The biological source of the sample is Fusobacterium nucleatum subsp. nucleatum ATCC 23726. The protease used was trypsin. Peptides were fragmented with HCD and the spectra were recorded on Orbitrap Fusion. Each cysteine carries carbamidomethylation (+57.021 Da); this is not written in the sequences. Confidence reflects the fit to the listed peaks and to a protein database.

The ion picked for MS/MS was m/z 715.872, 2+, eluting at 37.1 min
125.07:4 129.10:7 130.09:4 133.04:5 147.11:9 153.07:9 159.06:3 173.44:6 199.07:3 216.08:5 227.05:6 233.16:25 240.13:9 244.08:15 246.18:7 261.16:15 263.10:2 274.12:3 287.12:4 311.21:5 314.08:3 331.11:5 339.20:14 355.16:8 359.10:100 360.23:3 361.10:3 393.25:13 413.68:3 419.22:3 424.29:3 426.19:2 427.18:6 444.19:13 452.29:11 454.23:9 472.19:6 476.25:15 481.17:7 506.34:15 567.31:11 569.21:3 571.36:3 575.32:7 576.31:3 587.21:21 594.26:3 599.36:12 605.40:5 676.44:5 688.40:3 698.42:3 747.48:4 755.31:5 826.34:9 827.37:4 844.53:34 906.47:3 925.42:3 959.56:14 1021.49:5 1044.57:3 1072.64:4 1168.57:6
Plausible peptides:
#1 [+26.0157]-CGDIDPAAVLFVK, probability 0.90
Modifications: an acetaldehyde adduct on the N-terminus
Monoisotopic mass: 1429.7275 Da
Intensity explained: 73%
Bonds covered: 11 of 12
Assigned peaks:
125.07 4 ?
129.10 7 y1-H2O+
130.09 4 y1-NH3+
133.04 5 immonium C(cam)
147.11 9 y1+
153.07 9 ?
159.06 3 a1+
173.44 6 ?
199.07 3 ?
216.08 5 a2+
227.05 6 ?
233.16 25 internal-LF-CO
240.13 9 internal-PAA
244.08 15 b2+
246.18 7 y2+
261.16 15 internal-LF
263.10 2 ?
274.12 3 ?
287.12 4 ?
311.21 5 ?
314.08 3 ?
331.11 5 a3+
339.20 14 internal-PAAV
355.16 8 internal-DPAA
359.10 100 b3+
360.23 3 internal-VLF
361.10 3 ?
393.25 13 y3+
413.68 3 ?
419.22 3 ?
424.29 3 ?
426.19 2 ?
427.18 6 ?
444.19 13 a4+
452.29 11 internal-PAAVL
454.23 9 ?
472.19 6 b4+
476.25 15 ?
481.17 7 ?
506.34 15 y4+
567.31 11 ?
569.21 3 b5-H2O+
571.36 3 ?
575.32 7 ?
576.31 3 ?
587.21 21 b5+
594.26 3 ?
599.36 12 internal-PAAVLF
605.40 5 y5+
676.44 5 y6+
688.40 3 ?
698.42 3 ?
747.48 4 y7+
755.31 5 b7+
826.34 9 b8+
827.37 4 ?
844.53 34 y8+
906.47 3 ?
925.42 3 ?
959.56 14 y9+
1021.49 5 ?
1044.57 3 ?
1072.64 4 y10+
1168.57 6 ?